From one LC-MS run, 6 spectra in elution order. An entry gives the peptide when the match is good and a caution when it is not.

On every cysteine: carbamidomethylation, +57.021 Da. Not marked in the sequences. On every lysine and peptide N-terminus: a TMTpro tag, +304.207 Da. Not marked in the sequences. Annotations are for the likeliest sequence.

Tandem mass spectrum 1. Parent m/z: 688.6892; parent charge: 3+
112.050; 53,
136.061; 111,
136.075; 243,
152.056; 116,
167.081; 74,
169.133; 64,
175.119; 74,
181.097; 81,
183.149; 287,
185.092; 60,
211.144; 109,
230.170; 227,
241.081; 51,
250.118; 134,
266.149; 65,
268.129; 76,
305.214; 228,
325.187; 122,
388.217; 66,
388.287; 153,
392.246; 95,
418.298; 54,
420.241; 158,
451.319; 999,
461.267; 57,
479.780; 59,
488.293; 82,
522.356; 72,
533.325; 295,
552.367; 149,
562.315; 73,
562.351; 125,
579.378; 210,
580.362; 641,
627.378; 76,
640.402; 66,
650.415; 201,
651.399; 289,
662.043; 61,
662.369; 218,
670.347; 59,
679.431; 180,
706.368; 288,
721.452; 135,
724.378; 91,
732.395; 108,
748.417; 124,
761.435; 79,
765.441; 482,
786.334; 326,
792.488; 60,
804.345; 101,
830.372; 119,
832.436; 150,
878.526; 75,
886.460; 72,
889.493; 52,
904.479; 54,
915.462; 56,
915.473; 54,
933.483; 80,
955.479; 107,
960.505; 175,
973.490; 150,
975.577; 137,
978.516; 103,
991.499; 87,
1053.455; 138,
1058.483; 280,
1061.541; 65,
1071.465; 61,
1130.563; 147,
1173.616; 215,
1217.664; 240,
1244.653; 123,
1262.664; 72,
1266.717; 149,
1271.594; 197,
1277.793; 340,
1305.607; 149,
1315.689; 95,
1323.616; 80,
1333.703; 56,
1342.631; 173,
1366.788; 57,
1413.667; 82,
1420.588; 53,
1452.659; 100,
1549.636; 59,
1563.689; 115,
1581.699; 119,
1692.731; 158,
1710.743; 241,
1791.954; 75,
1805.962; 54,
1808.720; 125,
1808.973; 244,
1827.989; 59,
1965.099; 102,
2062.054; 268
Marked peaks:
  451.319 y1 +K
  580.362 y2 +E
  651.399 y3 +A
  765.441 y4 +N
  878.526 y5 +I
  975.577 y6 +P
  488.293 y6^2
  392.246 b1 +S
  804.345 b5
  1413.667 b11
  562.351 y2-18
  748.417 y4-17
  479.780 y6-17^2
  461.267 b2-98
  562.315 b3-98
  706.368 b5-98
  786.334 b5-18
  991.499 b8-98
  1071.465 b8-18
  1315.689 b11-98
  325.187 int(PIN)
  305.214 intact tag
Peptide: SS(ph)TGSPTSPINAEK
Match confidence: likely, 65%
Also possible: SST(ph)GSPTSPINAEK - unlikely, 20%; SSTGS(ph)PTSPINAEK - unlikely, 10%
Same sequence; the site is what is uncertain.

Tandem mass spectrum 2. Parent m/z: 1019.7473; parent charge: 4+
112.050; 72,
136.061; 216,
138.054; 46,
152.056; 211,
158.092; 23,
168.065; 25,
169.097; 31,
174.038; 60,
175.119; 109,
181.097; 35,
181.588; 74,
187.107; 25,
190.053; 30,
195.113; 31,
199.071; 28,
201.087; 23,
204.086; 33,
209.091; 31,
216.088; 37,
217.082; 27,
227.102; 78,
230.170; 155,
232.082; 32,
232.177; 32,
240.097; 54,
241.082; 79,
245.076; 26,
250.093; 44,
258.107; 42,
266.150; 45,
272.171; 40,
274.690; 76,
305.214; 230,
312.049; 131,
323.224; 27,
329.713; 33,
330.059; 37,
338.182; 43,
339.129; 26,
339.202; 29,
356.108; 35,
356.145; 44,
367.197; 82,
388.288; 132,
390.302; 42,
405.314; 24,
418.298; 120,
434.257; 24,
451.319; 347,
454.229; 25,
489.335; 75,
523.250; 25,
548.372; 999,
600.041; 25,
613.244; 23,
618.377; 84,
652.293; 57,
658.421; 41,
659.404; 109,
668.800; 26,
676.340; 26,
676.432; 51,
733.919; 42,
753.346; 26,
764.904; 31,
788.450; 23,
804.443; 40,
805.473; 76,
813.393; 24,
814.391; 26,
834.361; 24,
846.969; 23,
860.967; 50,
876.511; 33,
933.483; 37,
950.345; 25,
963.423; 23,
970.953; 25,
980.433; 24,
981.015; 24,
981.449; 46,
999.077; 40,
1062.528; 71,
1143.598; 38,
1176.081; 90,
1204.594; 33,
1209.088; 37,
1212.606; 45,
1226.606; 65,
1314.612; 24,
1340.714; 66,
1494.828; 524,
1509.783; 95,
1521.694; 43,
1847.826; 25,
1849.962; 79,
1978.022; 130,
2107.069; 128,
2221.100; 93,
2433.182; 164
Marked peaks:
  451.319 y1 +K
  548.372 y2 +P
  274.690 y2^2
  676.432 y3 +Q
  805.473 y4 +E
  876.511 y5 +A
  418.298 b1 +L
  489.335 b2 +A
  618.377 b3 +E
  804.443 b5 +GE
  933.483 b6 +E
  1062.528 b7 +E
  1494.828 b8 +K
  860.967 b10^2 +PE
  1849.962 b11 +E
  1978.022 b12 +Q
  2107.069 b13 +E
  2221.100 b14 +N
  1314.612 b17^2 +ET(ph)P
  658.421 y3-18
  659.404 y3-17
  788.450 y4-17
  2433.182 b16-98
  390.302 a1
  169.097 int(PA)
  195.113 int(PP)
  199.071 int(SE-18)
  201.087 int(AE)
  209.091 int(PE-18)
  217.082 int(SE)
  227.102 int(PE)
  240.097 int(EQ-18)
  258.107 int(EQ)
  266.150 int(PPA)
  356.145 int(PEE)
  367.197 int(PPAT)
  454.229 int(PPATS)
  613.244 int(PEEQE)
  305.214 intact tag
Peptide: LAEGEEEKPEEQENET(ph)PPATSSEAEQPK
Match confidence: possible, 55%
Also possible: LAEGEEEKPEEQENETPPATS(ph)SEAEQPK - unlikely, 15%; LAEGEEEKPEEQENETPPATSS(ph)EAEQPK - unlikely, 15%; LAEGEEEKPEEQENETPPAT(ph)SSEAEQPK - unlikely, 10%
Same sequence; the site is what is uncertain.
From protein: Isoform 2 of Heterochromatin protein 1-binding protein 3 (Hp1bp3, Q3TEA8-2)
Position in protein: 57-84

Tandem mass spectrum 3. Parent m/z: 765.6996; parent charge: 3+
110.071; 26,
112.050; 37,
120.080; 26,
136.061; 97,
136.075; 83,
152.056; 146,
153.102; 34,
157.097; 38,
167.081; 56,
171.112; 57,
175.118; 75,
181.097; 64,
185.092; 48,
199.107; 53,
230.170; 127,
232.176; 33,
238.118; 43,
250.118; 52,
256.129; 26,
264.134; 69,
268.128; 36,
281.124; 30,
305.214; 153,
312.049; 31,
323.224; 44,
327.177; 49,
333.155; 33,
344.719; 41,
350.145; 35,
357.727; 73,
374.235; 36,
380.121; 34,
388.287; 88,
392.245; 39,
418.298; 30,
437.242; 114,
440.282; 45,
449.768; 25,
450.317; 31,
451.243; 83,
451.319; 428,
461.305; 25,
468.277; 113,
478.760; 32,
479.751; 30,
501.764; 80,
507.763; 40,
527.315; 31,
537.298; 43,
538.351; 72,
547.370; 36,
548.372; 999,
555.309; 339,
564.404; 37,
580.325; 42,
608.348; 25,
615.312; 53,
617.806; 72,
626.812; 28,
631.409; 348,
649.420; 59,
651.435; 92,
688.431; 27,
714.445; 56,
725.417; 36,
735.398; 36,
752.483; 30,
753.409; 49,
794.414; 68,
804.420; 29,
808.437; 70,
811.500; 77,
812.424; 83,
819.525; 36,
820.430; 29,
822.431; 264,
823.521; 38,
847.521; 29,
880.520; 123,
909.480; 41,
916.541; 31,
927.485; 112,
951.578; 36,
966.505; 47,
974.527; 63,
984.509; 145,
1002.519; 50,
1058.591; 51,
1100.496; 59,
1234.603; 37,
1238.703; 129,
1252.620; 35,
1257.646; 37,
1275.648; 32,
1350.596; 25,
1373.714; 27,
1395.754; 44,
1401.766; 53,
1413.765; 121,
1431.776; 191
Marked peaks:
  451.319 y1 +K
  548.372 y2 +P
  649.420 y3 +T
  847.521 y5 +PT
  507.763 y6^2 +S(ph)
  468.277 b1 +Y
  555.309 b2 +S
  753.409 b4 +PT
  631.409 y3-18
  916.541 y6-98
  537.298 b2-18
  735.398 b4-18
  822.431 b5-98
  1100.496 b7-18
  1350.596 b9-98
  440.282 a1
  527.315 a2
  725.417 a4
  136.075 Y immonium
  305.214 intact tag
Peptide: YSPTS(ph)PTYS(ph)PTTPK
Match confidence: possible, 55%
Also possible: YSPTS(ph)PTYSPT(ph)TPK - unlikely, 20%; YSPTS(ph)PTYSPTT(ph)PK - unlikely, 20%
Same sequence; the site is what is uncertain.
From protein: DNA-directed RNA polymerase II subunit RPB1 (Polr2a, P08775)
Position in protein: 1874-1887

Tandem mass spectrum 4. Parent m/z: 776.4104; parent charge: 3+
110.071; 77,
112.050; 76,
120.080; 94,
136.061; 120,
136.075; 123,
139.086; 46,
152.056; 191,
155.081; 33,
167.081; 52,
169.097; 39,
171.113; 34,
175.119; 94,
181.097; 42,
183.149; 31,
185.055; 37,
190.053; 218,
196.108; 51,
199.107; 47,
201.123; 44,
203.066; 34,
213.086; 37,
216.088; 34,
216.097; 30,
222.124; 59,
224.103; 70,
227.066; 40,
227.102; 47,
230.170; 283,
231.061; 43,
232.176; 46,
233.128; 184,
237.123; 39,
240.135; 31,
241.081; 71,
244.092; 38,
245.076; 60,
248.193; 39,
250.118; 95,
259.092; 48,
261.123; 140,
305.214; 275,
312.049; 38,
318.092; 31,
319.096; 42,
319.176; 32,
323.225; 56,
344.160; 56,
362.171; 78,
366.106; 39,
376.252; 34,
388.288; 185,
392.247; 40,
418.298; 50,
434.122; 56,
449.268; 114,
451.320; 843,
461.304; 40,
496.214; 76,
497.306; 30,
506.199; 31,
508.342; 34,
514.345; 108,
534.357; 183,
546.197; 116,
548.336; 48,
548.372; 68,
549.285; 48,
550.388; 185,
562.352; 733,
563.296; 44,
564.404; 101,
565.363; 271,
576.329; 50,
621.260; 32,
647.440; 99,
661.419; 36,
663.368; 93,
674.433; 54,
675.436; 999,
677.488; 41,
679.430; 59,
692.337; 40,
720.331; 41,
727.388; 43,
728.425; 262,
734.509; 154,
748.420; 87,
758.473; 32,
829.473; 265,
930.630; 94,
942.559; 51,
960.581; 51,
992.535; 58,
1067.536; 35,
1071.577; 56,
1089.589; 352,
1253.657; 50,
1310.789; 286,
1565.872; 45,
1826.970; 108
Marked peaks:
  451.320 y1 +K
  565.363 y2 +N
  728.425 y3 +Y
  829.473 y4 +T
  992.535 y5 +Y
  1089.589 y6 +P
  392.247 b1 +S
  449.268 b2 +G
  562.352 b3 +I
  675.436 b4 +I
  548.336 y2-17
  1071.577 y6-18
  942.559 b7-98
  534.357 a3
  647.440 a4
  171.113 int(GI)
  181.097 int(PT-18)
  199.107 int(PT)
  233.128 int(PY-28)
  261.123 int(PY)
  344.160 int(TPY-18)
  362.171 int(TPY)
  366.106 int(PTS(ph))
  136.075 Y immonium
  305.214 intact tag
Peptide: SGIIPTS(ph)PTPYTYNK
Match confidence: possible, 60%
Also possible: SGIIPTSPT(ph)PYTYNK - unlikely, 30%; SGIIPT(ph)SPTPYTYNK - unlikely, 10%
Same sequence; the site is what is uncertain.

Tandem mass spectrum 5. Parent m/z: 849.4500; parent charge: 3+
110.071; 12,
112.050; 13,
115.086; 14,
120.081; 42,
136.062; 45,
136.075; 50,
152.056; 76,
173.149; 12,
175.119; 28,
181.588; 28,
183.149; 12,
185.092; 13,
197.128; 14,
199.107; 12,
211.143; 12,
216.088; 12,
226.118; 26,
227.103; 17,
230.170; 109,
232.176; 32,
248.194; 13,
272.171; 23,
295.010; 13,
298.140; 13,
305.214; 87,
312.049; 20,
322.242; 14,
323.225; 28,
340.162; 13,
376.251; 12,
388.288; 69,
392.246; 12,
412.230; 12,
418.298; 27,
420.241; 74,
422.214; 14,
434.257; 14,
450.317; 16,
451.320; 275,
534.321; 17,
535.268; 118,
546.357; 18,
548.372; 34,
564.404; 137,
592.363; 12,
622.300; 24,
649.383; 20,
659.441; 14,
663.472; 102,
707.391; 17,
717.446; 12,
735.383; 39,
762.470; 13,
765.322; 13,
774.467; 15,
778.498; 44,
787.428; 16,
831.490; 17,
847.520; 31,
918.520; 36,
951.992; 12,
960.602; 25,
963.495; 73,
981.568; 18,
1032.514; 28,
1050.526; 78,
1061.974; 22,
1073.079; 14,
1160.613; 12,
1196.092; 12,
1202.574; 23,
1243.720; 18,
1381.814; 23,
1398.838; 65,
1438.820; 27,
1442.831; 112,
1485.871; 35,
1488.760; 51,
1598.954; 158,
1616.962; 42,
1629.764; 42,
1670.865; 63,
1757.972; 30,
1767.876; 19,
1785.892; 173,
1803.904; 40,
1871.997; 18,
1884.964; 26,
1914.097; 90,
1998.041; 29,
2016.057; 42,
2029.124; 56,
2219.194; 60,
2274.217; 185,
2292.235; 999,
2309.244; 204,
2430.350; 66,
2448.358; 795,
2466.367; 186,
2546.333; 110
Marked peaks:
  451.320 y1 +K
  564.404 y2 +L
  663.472 y3 +V
  778.498 y4 +D
  420.241 b1 +D
  535.268 b2 +D
  622.300 b3 +S
  735.383 b4 +L
  963.495 b6 +DL
  1050.526 b7 +S
  1488.760 b11
  847.520 y5-98
  960.602 y6-98
  1398.838 y10-98
  1485.871 y11-98
  1598.954 y12-98
  1914.097 y15-98
  2029.124 y16-98
  1032.514 b7-18
  1670.865 b13-98
  1785.892 b14-98
  1884.964 b15-98
  1998.041 b16-98
  392.246 a1
  707.391 a4
  2546.333 parent
  305.214 intact tag
Peptide: DDSLDLSPQGRLS(ph)DVLK
Match confidence: confident, 99%
From protein: E3 ubiquitin-protein ligase TRIP12 (Trip12, G5E870)
Position in protein: 1018-1034

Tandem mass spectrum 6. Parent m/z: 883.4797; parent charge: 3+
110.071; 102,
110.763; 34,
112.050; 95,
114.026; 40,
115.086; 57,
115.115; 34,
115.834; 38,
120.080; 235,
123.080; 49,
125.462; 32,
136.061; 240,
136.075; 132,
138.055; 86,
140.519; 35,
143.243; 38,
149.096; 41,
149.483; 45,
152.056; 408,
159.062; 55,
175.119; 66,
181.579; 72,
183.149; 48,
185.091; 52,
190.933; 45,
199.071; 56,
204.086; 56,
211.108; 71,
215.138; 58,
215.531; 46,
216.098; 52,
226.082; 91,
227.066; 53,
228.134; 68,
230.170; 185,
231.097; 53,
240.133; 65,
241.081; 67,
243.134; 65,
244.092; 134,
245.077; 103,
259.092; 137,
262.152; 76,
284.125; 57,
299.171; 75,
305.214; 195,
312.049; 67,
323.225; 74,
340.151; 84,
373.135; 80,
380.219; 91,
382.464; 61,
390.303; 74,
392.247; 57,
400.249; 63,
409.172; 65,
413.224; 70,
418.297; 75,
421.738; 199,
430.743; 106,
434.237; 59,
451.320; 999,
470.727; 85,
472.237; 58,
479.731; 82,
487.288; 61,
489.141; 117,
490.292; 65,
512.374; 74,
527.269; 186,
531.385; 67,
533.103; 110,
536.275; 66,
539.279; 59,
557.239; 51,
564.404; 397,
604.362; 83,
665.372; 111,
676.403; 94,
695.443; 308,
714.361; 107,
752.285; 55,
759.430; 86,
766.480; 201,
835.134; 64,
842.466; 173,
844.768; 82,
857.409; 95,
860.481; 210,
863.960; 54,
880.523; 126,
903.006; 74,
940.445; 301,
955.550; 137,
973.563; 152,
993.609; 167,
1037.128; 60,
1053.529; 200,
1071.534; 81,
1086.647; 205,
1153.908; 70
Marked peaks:
  451.320 y1 +K
  564.404 y2 +L
  695.443 y3 +M
  766.480 y4 +A
  880.523 y5 +N
  993.609 y6 +L
  392.247 b1 +S
  857.409 b5
  1071.534 b7 +TI
  759.430 b5-98
  860.481 b6-98
  940.445 b6-18
  973.563 b7-98
  1053.529 b7-18
  1086.647 b8-98
  299.171 int(LNA)
  373.135 int(NEE)
  305.214 intact tag
Peptide: SLS(ph)NATIINEEVLNAMLK
Match confidence: confident, 98%

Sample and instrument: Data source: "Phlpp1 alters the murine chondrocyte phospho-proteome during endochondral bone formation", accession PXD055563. The sample was obtained from Mus musculus. Recorded for this sample: material: chondrocytes; extract: phosphopeptide enriched (Fe-NTA); fraction: 06. Enzyme: trypsin. Instrument | Orbitrap Fusion Lumos.